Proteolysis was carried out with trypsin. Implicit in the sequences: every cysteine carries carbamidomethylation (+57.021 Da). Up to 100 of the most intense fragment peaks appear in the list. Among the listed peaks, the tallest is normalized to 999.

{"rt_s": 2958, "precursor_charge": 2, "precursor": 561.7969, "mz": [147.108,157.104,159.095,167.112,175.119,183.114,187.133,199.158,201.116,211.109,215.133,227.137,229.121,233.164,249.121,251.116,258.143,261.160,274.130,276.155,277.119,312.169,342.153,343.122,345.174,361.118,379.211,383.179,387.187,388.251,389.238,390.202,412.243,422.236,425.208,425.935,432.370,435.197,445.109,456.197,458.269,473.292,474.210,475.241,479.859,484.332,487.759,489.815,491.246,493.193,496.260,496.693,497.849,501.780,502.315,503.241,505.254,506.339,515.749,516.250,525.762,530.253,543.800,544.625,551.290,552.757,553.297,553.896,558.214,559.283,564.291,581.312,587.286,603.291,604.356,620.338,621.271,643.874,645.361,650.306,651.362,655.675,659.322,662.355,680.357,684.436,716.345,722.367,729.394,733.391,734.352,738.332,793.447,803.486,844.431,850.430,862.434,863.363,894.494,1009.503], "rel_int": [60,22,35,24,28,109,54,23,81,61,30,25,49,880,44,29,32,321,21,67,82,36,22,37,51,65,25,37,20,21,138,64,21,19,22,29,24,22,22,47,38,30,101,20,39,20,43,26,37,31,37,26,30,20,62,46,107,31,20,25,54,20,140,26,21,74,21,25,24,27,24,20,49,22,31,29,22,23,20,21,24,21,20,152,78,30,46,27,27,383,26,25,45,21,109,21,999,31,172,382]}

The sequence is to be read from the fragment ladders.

The 2+ precursor ion, m/z 561.7969, has neutral mass 1121.579 Da.

y series read C-terminus first; origin at water plus a proton (19.018):
y2 276.155: +257.137 = a gap that could be E + K, or R + T
y3 389.238: +113.083 = L/I
y5 662.355: +273.117 = a gap that could be C(+57.02) + L/I, or S + W
y6 733.391: +71.036 = A
y7 862.434: +129.043 = E
y8 1009.503: +147.069 = F
End of the y ladder to MH+: 113.08 = L/I

b fragments, read from the N-terminus, starting with one proton (1.007):
b2 261.160: +260.153 = a gap that could be F + L/I
b3 390.202: +129.042 = E
b5 621.271: +231.069 = a gap that could be A + C(+57.02)
b6 734.352: +113.081 = L/I
How far from the last b ion to MH+ minus water? 370.22 = a gap, not read here

Joining the ladders at b 621.271 and y 662.355: 160.03 = C(+57.02)

These steps get as far as LFEACLL[257.137], leaving the gaps open. L = Leu or Ile.

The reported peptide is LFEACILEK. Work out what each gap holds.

257.137 = EK (calculated 257.138)
The peptide's calculated mass is 1121.579 Da.

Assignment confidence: 0.99
Assignments: {"y2+ +EK": 276.155, "y3+ +L": 389.238, "y5+ +CI": 662.355, "y6+ +A": 733.391, "y7+ +E": 862.434, "y8+ +F": 1009.503, "y8++": 505.254, "b2+ +LF": 261.160, "b3+ +E": 390.202, "b5+ +AC": 621.271, "b6+ +I": 734.352, "y2-H2O+": 258.143, "y7-H2O+": 844.431, "b6-H2O+": 716.345, "a2+": 233.164, "int FE-CO": 249.121, "int FE": 277.119, "int EAC": 361.118, "int CILE": 516.250}